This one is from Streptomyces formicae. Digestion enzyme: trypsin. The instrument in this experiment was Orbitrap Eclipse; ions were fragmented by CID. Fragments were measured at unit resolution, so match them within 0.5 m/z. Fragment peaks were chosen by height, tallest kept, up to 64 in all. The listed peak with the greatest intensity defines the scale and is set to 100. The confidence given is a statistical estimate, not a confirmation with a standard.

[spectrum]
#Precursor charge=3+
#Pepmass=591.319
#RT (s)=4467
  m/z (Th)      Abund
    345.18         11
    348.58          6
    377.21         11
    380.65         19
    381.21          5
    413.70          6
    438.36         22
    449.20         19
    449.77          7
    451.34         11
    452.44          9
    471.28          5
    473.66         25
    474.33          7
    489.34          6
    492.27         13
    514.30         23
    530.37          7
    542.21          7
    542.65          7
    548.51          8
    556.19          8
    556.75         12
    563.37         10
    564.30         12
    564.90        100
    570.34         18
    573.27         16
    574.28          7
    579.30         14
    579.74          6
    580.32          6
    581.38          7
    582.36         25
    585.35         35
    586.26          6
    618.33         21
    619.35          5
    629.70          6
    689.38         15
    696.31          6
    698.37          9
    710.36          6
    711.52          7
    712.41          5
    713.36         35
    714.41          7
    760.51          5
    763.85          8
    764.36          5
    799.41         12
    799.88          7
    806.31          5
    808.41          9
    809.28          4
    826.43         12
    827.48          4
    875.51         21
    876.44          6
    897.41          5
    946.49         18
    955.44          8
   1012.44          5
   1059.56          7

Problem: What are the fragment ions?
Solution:
y3 377.21
y7^2+ 413.70
b6^2+ 438.36
y8^2+ 449.20
b7^2+ 473.66
b2 489.34
y4 514.30
b8^2+ 530.37
y10^2+ 542.21
b3 618.33
b3 13C 619.35
b4 689.38
y6-17 696.31
b11^2+ 698.37
y6 713.36
y6 13C 714.41
b5 760.51
b12^2+ 763.85
b13^2+ 799.41
y7 826.43
y7 13C 827.48
b6 875.51
b6 13C 876.44
y8 897.41
b7 946.49
y9 1012.44
b8 1059.56

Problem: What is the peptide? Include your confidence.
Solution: [+304.2071]-LAEAADALQAHMAR (0.99)

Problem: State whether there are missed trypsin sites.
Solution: It has none.

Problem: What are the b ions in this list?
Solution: b2, b3, b4, b5, b6, b7, b8, b11, b12 and b13.

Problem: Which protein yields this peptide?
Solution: Transcriptional regulator, TetR family (KY5_6250, A0A291QI83), residues 115 to 128.

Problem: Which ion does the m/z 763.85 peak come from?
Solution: The identity of the m/z 763.85 peak is b12^2+: the first 12 residues (LAEAADALQAHM), charge 2+.